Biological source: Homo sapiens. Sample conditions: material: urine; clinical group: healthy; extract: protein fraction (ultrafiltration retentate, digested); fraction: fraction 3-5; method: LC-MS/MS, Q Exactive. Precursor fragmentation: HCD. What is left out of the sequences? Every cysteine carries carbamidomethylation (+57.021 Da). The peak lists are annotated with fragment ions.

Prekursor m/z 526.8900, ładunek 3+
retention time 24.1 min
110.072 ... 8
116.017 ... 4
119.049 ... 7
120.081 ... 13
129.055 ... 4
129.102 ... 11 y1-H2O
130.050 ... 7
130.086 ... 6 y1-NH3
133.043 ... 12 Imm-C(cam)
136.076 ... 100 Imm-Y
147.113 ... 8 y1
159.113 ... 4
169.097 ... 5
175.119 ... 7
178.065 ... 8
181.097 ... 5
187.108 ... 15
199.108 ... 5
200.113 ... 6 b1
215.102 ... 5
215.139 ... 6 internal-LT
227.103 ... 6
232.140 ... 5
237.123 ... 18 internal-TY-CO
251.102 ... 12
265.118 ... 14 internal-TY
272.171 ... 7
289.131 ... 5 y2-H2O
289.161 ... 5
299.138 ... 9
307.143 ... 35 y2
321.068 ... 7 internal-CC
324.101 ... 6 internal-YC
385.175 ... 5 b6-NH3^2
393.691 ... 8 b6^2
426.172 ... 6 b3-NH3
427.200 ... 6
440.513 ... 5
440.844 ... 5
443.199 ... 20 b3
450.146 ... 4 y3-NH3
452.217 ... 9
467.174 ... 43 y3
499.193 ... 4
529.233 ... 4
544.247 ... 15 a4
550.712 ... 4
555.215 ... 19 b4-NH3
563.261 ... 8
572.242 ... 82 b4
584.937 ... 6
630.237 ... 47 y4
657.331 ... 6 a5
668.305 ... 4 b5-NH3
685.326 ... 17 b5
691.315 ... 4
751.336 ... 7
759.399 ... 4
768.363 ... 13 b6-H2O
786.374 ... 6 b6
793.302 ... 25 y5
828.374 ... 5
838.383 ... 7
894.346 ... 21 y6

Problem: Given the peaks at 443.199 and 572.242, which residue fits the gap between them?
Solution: Measured gap 129.043 versus residue mass 129.043: a match to glutamate (E).

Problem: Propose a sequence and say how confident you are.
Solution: (carb)-RENELTYYCCK (prob. 0.90)

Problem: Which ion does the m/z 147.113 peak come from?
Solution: Peak m/z 147.113 -> y1: the last residue (K), charge 1+.

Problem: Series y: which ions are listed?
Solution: y1, y2, y3, y4, y5 and y6.

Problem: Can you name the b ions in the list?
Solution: b1, b3, b4, b5 and b6.